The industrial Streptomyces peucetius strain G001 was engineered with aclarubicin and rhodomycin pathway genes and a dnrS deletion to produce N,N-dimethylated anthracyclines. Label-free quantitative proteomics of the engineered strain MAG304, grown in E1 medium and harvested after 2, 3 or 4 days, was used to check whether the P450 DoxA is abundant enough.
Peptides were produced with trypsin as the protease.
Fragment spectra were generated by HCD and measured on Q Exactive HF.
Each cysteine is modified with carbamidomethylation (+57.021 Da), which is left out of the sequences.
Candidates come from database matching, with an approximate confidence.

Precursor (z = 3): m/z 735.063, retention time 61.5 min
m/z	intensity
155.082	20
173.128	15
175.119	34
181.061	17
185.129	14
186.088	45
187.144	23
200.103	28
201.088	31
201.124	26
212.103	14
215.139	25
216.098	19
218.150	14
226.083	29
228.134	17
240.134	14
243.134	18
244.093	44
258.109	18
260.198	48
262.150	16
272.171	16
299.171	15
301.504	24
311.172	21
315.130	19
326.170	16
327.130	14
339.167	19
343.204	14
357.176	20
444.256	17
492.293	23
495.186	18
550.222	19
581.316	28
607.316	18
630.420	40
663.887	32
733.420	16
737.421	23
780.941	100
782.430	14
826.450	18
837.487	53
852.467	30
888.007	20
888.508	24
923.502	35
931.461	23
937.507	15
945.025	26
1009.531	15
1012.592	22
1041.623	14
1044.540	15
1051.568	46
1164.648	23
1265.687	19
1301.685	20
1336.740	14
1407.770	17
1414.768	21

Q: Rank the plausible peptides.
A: GGAENTLSFTGRPGLDLGSLLK, probability 0.99

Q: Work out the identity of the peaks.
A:
y2 260.198
y3²⁺ 187.144
y6 630.420
y10 1012.592
y13²⁺ 663.887
y14²⁺ 737.421
y15²⁺ 780.941
y16²⁺ 837.487
y17²⁺ 888.007
y18²⁺ 945.025
b3 186.088
b4 315.130
int(GAE) 258.109
y17²⁺+i 888.508

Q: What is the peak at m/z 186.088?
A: m/z 186.088, ion b3, the first 3 residues (GGA), charge 1+.

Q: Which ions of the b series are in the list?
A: b3 and b4.

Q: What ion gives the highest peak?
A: The ion y15²⁺ accounts for m/z 780.941: the last 15 residues (SFTGRPGLDLGSLLK), charge 2+.